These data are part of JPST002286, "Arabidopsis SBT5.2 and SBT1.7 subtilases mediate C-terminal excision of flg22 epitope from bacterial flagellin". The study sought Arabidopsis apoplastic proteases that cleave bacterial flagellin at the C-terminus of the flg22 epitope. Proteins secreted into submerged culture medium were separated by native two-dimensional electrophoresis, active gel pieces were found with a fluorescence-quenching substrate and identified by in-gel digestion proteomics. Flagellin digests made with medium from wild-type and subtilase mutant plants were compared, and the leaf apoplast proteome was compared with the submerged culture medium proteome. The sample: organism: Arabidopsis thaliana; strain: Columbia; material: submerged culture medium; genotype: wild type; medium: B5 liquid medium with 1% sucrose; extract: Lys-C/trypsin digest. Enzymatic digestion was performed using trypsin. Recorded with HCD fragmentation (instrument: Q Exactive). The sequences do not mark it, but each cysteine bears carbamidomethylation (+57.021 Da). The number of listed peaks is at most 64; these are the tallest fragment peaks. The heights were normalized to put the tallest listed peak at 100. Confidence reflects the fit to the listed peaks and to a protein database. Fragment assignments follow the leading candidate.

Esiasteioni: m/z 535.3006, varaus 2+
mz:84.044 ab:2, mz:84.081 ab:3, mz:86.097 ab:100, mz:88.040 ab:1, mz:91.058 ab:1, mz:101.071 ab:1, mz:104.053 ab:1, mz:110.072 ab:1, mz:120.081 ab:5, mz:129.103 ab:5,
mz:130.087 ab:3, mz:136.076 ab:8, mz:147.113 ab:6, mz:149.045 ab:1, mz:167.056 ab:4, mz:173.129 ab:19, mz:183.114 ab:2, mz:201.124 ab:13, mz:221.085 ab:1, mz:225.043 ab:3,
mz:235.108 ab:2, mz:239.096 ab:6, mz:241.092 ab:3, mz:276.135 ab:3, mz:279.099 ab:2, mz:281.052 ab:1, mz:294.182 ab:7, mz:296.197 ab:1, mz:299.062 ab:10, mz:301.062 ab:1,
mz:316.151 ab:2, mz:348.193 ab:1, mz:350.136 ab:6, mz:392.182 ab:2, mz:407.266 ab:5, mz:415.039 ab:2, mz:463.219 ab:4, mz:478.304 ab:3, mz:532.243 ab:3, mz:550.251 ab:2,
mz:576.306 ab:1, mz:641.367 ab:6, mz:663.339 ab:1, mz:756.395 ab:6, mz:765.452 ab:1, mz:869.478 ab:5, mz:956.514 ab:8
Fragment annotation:
imm K-NH3 84.08
imm L/I 86.10
imm D 88.04
imm F 120.08
y(1)-H2O 129.10
y(1)-NH3 130.09
imm Y 136.08
y(1) 147.11
a(2) 173.13
b(2)-H2O 183.11
b(2) 201.12
internal YA 235.11
internal DY 279.10
y(2) 294.18
b(3)-H2O 296.20
internal SLD 316.15
internal YAL 348.19
internal DYA 350.14
internal LDY 392.18
y(3) 407.27
internal LDYA 463.22
y(4) 478.30
y(5) 641.37
b(6) 663.34
y(6) 756.40
y(7) 869.48
y(8) 956.51
Leading candidate: ISLDYALFK
Reliability: 0.99
Other candidates: none
Modifications: none
Molecular formula: C52H80N10O14
Calculated mass: 1068.5855 Da
Share of listed intensity explained: 82%
Bonds covered: 8 of 8
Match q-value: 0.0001
Neutral mass: 1068.587 Da
Residues the ladder does not order: none